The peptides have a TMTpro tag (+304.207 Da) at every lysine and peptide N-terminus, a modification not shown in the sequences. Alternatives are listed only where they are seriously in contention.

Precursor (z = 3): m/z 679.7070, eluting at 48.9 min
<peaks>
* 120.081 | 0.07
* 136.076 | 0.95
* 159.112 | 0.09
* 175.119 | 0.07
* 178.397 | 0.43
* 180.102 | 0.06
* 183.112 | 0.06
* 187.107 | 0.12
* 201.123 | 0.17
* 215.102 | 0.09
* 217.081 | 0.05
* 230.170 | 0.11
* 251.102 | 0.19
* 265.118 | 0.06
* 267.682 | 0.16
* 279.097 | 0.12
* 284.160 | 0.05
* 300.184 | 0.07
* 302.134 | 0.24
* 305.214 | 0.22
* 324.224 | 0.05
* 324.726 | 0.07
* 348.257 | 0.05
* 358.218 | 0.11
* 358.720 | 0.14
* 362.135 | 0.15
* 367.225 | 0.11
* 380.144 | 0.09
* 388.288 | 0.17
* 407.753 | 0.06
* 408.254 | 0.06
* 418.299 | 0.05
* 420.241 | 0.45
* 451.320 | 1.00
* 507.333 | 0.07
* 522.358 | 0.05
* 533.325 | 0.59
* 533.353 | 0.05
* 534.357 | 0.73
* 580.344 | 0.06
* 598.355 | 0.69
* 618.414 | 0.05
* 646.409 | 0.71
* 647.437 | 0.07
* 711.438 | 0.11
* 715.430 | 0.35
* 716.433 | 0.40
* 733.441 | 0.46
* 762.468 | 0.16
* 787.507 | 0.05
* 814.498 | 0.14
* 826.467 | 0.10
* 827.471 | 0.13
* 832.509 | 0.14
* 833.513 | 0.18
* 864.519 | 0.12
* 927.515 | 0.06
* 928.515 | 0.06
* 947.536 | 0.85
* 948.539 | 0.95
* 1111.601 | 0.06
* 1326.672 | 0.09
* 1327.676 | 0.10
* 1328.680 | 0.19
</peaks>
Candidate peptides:
1) DILSVDYTDIM(+15.99)K, very high
Molecular formula: C78[13C]14H151N15[15N]4O29S
Calculated monoisotopic mass: 2036.0997 Da
Precursor error: -0.3 ppm
Order taken from the database: none
What each peak is: {"y1": 451.320, "y2": 598.355, "y3": 711.438, "y4": 826.467, "y5": 927.515, "b1": 420.241, "b2": 533.325, "b3": 646.409, "b4": 733.441, "b5": 832.509, "b6": 947.536, "b9": 1326.672, "y2-CH4SO": 534.357, "y2-H2O": 580.344, "y3-CH4SO": 647.437, "y4-CH4SO": 762.468, "b4-H2O": 715.430, "b5-H2O": 814.498, "a3": 618.414, "SV-CO internal": 159.112, "LS-H2O internal": 183.112, "SV internal": 187.107, "LS internal": 201.123, "VD internal": 215.102, "TD internal": 217.081, "DY-CO internal": 251.102, "YT internal": 265.118, "DY internal": 279.097, "SVD internal": 302.134, "DYT-H2O internal": 362.135, "DYT internal": 380.144, "immonium Y": 136.076, "intact tag": 305.214, "y5 13C": 928.515, "b6 13C": 948.539, "b9 13C": 1327.676}

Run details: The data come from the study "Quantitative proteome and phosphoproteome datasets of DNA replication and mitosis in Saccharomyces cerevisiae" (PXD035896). The specimen is from Saccharomyces cerevisiae. Experimental condition: strain: W303; material: cells; genotype: wild type; medium: YEPD (yeast extract, peptone, glucose); method: TMT isobaric labelling. Digestion: trypsin. Tandem mass spectra were obtained by HCD.